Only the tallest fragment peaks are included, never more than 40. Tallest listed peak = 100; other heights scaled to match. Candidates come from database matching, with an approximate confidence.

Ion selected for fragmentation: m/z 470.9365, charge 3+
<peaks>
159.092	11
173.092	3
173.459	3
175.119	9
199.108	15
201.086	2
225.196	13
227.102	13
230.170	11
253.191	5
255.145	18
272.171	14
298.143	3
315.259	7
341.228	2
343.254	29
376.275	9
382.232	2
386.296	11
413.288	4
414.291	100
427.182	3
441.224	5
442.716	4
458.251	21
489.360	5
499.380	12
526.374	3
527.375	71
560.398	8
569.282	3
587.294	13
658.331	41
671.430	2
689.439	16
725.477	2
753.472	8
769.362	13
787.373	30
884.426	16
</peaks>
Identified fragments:
ion	m/z
immonium W	159.092
int EA-CO	173.092
y1	175.119
int PE-CO	199.108
int EA	201.086
int PE	227.102
whole tag	230.170
y2-NH3	255.145
y2	272.171
a1	315.259
b1	343.254
a2	386.296
b2	414.291
int PEAE	427.182
y3-NH3	441.224
y7++	442.716
y3	458.251
a3	499.380
b3	527.375
y4-H2O	569.282
y4	587.294
y5	658.331
a5	725.477
b5	753.472
y6-H2O	769.362
y6	787.373
y7	884.426
Candidates: {"(tmt)-LAIPEAEWPR": "99%"}
Modified residues: a TMT 6/10/11-plex tag on the N-terminus | Formula: C63[13C]4H104N15[15N]O17 | Bond coverage: 9 of 9 | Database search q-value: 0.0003 | Precursor neutral mass: 1409.788 Da

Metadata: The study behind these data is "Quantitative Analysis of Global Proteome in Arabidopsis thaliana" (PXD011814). Origin (species): Arabidopsis thaliana. Quantitative proteomics of Arabidopsis thaliana seedlings comparing the gr1 mutant with wild type. Samples were TMT 6-plex labelled, pooled and fractionated by high pH reverse-phase HPLC, so each run is one fraction of the mixed sample. Sample details: material: seedling. The proteins underwent trypsin digestion. The fragmentation method was HCD, and the measurements were made on Q Exactive.